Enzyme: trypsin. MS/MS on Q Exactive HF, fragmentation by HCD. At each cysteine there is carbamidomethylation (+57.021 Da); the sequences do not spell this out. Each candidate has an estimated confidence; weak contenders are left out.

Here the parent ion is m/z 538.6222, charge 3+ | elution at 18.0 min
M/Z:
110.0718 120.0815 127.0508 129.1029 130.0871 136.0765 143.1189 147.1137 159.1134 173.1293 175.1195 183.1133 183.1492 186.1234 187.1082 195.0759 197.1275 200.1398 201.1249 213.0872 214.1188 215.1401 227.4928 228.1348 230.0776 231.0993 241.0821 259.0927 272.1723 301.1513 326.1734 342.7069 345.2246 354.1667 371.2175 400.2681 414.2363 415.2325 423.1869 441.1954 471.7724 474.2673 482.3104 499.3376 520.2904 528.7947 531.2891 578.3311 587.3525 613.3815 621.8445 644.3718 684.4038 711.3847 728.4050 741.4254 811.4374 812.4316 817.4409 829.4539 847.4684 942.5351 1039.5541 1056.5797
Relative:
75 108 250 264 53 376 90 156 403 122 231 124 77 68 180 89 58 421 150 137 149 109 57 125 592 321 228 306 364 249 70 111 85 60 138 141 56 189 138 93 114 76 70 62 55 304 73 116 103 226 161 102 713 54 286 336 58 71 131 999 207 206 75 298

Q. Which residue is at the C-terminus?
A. Arginine, i.e. R.

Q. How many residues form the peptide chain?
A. The peptide has 14 residues.

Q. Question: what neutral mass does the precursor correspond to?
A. 1612.845 Da; that is (m/z − 1.00728) times 3.

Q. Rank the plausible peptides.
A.
* EEISVNITDNVKPR (99%)

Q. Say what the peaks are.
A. y_7 at 829.4539, DN internal at 230.0776, NI-CO internal at 200.1398, SV-CO internal at 159.1134, y_2 at 272.1723, a_2 at 231.0993, b_2 at 259.0927, y_9^2 at 528.7947, y_9 at 1056.5797, y_6 at 728.4050, SVN internal at 301.1513, y_1 at 175.1195, b_2-H2O at 241.0821, y_5 at 613.3815, y_8 at 942.5351, y_7^2 at 415.2325, SV internal at 187.1082, y_11^2 at 621.8445, IS internal at 201.1249, VN internal at 214.1188, y_3 at 400.2681, NI internal at 228.1348, IS-H2O internal at 183.1133, IS-CO internal at 173.1293, y_10^2 at 578.3311, y_8^2 at 471.7724, IT internal at 215.1401, b_4-H2O at 441.1954, y_9-NH3 at 1039.5541, y_7-NH3 at 812.4316, y_4-NH3 at 482.3104, VN-CO internal at 186.1234, y_4 at 499.3376, b_3-H2O at 354.1667, y_7-H2O at 811.4374, IT-H2O internal at 197.1275, ISVN internal at 414.2363, y_6-NH3 at 711.3847

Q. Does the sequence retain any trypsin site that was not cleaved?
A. Zero.